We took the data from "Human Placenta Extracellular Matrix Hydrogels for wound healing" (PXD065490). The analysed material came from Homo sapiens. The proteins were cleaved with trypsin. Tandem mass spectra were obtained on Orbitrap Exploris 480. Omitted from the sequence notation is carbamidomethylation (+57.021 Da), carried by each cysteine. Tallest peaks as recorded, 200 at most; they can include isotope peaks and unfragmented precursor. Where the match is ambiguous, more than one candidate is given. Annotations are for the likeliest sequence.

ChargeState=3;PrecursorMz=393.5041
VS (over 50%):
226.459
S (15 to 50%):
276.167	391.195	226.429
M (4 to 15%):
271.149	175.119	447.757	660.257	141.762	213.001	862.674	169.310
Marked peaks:
m/z 175.119: y1 +R
m/z 276.167: y2 +T
m/z 391.195: y3 +D
m/z 271.149: b2 +NR
m/z 660.257: b5 +CND
Call: NRCNDQDTR (prob. 99%)
PTMs: only the fixed ones | Molecular formula: C42H71N19O19S | Theoretical neutral mass: 1177.4894 Da | Explained intensity: 37% | Cleavages seen: 5 of 8 | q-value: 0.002 | Source protein: Fibronectin (FN1, P02751) | Protein positions: 229-237 | Taxon: Homo sapiens | Neutral mass: 1177.490 Da